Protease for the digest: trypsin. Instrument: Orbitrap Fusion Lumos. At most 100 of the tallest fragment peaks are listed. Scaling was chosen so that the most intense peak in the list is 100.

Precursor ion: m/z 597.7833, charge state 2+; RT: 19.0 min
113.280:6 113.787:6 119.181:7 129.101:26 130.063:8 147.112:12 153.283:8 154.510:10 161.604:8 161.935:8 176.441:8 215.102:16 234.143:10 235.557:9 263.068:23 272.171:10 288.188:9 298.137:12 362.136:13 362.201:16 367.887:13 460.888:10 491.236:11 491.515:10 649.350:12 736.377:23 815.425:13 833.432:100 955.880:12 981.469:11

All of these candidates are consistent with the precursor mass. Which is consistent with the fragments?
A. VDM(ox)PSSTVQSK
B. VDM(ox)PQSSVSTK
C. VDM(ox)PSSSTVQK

Option A. Matched b and y ions per candidate: 8 for A, 5 for B and 6 for C.

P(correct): 99%
Peak labels: 129.10 is y1-H2O | 147.11 is y1 | 215.10 is b2 | 234.14 is y2 | 263.07 is int. DM(ox) | 298.14 is b3-CH4SO | 362.14 is b3 | 362.20 is y3 | 649.35 is y6 | 736.38 is y7 | 815.43 is y8-H2O | 833.43 is y8